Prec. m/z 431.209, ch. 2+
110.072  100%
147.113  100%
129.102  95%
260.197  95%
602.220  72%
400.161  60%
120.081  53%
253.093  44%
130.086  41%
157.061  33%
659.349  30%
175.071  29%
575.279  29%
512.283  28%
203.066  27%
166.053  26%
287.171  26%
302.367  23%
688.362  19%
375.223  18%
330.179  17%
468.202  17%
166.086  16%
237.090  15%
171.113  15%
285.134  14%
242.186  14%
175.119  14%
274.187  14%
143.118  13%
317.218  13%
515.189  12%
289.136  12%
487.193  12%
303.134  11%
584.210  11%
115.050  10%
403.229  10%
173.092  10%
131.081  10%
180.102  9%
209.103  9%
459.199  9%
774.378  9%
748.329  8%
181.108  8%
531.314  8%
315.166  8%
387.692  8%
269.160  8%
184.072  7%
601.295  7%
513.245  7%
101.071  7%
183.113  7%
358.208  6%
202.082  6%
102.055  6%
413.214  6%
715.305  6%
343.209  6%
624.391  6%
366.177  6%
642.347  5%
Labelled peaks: imm H = 110.07, y1 = 147.11, y1-H2O = 129.10, y2 = 260.20, b5 = 602.22, internal DFH = 400.16, imm F = 120.08, internal HD = 253.09, y1-NH3 = 130.09, y5 = 659.35, a2 = 175.07, y4 = 512.28, b2 = 203.07, y3 = 375.22, y5++ = 330.18, internal FH = 285.13, y2-H2O = 242.19, internal DFHD = 515.19, b4 = 487.19, b5-H2O = 584.21, a4 = 459.20, y6 = 774.38, y6++ = 387.69, internal FHDI = 513.25, b6 = 715.31, internal HDI = 366.18
Proposed sequence: SDFHDIK [high, 99%]
Mods: none
Intensity explained: 66%
Cleavages seen: 6 of 6
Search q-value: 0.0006

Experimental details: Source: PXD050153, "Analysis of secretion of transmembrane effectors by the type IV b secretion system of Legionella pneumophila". In terms of species, the sample is from Legionella pneumophila. Digestion enzyme: trypsin. Recorded with HCD fragmentation (instrument: Q Exactive).